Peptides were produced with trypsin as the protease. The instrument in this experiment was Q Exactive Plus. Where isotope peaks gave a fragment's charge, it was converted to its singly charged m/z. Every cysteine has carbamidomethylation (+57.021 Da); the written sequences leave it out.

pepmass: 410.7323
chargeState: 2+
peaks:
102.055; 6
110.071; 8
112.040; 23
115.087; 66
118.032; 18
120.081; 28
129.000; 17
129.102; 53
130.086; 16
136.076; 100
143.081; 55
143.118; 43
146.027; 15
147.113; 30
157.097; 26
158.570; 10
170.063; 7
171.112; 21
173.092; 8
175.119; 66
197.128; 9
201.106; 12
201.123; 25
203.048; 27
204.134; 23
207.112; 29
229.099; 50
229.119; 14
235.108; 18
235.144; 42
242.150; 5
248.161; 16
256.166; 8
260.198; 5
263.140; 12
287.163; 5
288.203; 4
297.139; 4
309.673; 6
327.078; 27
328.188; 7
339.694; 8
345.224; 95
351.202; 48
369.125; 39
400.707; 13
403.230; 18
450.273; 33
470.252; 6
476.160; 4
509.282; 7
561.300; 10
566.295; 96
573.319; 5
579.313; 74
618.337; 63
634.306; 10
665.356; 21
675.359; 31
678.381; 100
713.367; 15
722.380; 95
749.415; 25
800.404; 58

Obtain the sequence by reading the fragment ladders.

The precursor ion (m/z 410.7323, charge 2+) has a neutral mass of 819.450 Da.

Series: y; read from: C-terminus; start: water plus a proton (19.018):
y1 147.113: +128.095 = K
y2 204.134: +57.021 = G
y3 351.202: +147.068 = F
y4 450.273: +99.071 = V
y5 579.313: +129.040 = E
y6 678.381: +99.068 = V
y7 749.415: +71.034 = A
Gap between the last y ion and the whole peptide (MH+): 71.04 = A

b-ion series, N-terminus onward, starting at 1.007 (a proton):
b2 143.081: +142.074 = tentatively A + A
b3 242.150: +99.069 = V

For the matched peptide, AAVEVFGK, the calculated mass is 819.449 Da.

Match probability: 99%
Explained peaks: {"Imm-E": 102.06, "a2": 115.09, "Imm-F": 120.08, "y1-H2O": 129.10, "y1-NH3": 130.09, "b2": 143.08, "y1": 147.11, "y2": 204.13, "b3": 242.15, "int(VEV)": 328.19, "y6 2+": 339.69, "y3": 351.20, "y4": 450.27, "y5-H2O": 561.30, "y5": 579.31, "y6": 678.38, "y7": 749.42}